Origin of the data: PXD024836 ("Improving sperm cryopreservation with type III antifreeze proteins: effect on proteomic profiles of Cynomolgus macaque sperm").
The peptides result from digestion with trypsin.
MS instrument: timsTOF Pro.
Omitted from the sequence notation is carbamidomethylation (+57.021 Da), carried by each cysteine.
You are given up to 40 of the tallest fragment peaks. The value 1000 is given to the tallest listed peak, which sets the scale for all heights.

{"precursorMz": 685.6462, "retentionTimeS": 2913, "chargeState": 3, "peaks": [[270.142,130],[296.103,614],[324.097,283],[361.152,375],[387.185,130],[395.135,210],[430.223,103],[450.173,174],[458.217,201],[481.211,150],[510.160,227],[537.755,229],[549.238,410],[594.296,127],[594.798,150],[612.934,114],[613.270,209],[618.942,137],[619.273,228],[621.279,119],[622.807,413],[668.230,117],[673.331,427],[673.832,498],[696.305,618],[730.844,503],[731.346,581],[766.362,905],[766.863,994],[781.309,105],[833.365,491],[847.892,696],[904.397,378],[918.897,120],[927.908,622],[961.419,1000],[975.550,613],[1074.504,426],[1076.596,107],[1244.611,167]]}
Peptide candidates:
* SICYADTGLLGAHFVCDR (almost certain)
Modifications: only the fixed ones | Mass error: -8.9 ppm | Explained intensity: 87% | Cleavages seen: 14 of 17 | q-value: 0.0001 | Order not shown by the fragments: S1-I2, C16-R18
Labelled peaks: 296.10: internal CY-CO, 324.10: internal CY, 361.15: b3, 387.19: internal DTGL, 395.14: internal CYA, 450.17: y3, 481.21: y8++, 510.16: internal CYAD, 537.76: y9++, 549.24: y4, 594.30: y10++, 594.80: y10++ iso1, 618.94: y16+++, 619.27: y16+++ iso1, 622.81: y11++, 673.33: y12++, 673.83: y12++ iso1, 696.31: y5, 730.84: y13++, 731.35: y13++ iso1, 766.36: y14++, 766.86: y14++ iso1, 833.37: y6, 847.89: y15++, 904.40: y7, 918.90: y16-H2O++, 927.91: y16++, 961.42: y8, 1074.50: y9, 1244.61: y11